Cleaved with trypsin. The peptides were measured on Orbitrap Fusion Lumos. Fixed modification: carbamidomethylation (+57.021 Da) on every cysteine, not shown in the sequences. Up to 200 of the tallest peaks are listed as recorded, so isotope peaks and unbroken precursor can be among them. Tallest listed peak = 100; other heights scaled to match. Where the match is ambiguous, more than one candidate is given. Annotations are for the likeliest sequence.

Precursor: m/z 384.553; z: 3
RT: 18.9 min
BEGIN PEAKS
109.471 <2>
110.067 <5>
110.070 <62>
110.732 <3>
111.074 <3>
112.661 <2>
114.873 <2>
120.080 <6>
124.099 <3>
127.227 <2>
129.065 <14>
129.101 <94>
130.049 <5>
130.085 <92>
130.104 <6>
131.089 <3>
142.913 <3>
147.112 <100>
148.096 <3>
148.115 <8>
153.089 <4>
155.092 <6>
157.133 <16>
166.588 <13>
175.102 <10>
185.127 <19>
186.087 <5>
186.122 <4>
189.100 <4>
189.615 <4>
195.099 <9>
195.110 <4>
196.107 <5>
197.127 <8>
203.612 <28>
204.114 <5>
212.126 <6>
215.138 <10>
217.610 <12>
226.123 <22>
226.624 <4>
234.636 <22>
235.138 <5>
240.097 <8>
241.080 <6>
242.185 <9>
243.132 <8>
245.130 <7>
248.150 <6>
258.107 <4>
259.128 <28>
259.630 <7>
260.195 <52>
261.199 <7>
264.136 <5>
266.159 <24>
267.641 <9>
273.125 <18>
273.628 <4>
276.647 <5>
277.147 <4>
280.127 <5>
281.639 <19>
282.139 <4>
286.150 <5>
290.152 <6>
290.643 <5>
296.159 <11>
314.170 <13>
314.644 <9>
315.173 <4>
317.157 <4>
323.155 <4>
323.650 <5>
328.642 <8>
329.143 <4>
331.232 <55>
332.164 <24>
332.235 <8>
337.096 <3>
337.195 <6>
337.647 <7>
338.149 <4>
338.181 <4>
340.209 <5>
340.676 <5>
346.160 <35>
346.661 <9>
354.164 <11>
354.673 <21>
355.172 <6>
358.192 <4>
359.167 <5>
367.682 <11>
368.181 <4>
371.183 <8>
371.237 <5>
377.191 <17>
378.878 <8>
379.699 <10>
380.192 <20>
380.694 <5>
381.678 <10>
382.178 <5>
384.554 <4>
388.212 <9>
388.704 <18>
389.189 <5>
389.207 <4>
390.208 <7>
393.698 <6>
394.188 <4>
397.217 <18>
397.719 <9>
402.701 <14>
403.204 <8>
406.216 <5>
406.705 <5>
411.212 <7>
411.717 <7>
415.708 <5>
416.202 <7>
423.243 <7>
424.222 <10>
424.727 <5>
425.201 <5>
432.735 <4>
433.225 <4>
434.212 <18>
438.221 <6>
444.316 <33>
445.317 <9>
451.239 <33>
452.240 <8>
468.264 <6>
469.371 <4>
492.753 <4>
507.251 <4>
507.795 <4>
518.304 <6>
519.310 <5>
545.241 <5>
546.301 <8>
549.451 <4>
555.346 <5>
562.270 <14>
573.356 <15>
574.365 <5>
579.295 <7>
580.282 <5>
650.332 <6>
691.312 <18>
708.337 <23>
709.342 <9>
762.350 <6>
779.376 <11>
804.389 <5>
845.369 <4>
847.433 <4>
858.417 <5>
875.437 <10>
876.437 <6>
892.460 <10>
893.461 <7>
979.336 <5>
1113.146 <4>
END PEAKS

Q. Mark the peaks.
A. 110.070 -> imm(H) | 111.074 -> imm(H) iso1 | 129.101 -> y1-H2O | 130.085 -> y1-NH3 | 130.104 -> y1-H2O iso1 | 131.089 -> y1-NH3 iso1 | 147.112 -> y1 | 148.115 -> y1 iso1 | 153.089 -> b3-H2O^2+ | 157.133 -> internal-IA-CO | 185.127 -> internal-IA | 186.087 -> internal-GQ | 186.122 -> internal-KG | 215.138 -> internal-EI-CO | 217.610 -> b4-NH3^2+ | 226.123 -> b4^2+ | 226.624 -> b4^2+ iso1 | 240.097 -> internal-QE-H2O | 242.185 -> y2-H2O | 243.132 -> internal-EI | 248.150 -> b2-H2O | 258.107 -> internal-QE | 260.195 -> y2 | 261.199 -> y2 iso1 | 266.159 -> b2 | 281.639 -> b5-NH3^2+ | 282.139 -> b5-NH3^2+ iso1 | 290.152 -> b5^2+ | 296.159 -> internal-EIA-H2O | 314.170 -> internal-EIA | 315.173 -> internal-EIA iso1 | 331.232 -> y3 | 332.235 -> y3 iso1 | 346.160 -> b6-NH3^2+ | 346.661 -> b6-NH3^2+ iso1 | 354.673 -> b6^2+ | 355.172 -> b6^2+ iso1 | 378.878 -> precursor-NH3^3+ | 384.554 -> precursor^3+ | 402.701 -> b7-NH3^2+ | 403.204 -> b7-NH3^2+ iso1 | 411.212 -> b7^2+ | 411.717 -> b7^2+ iso1 | 423.243 -> a4 | 433.225 -> b4-H2O | 434.212 -> b4-NH3 | 438.221 -> b8-NH3^2+ | 444.316 -> y4 | 445.317 -> y4 iso1 | 451.239 -> b4 | 452.240 -> b4 iso1 | 507.795 -> y9^2+ | 555.346 -> y5-H2O | 562.270 -> b5-NH3 | 573.356 -> y5 | 574.365 -> y5 iso1 | 579.295 -> b5 | 691.312 -> b6-NH3 | 708.337 -> b6 | 709.342 -> b6 iso1 | 804.389 -> b7-NH3 | 875.437 -> b8-NH3 | 876.437 -> b8-NH3 iso1 | 892.460 -> b8 | 893.461 -> b8 iso1

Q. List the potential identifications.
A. HKGQQEIALK, very high, 99%

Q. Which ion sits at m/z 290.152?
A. That peak, m/z 290.152, is b5^2+: the first 5 residues (HKGQQ), charge 2+.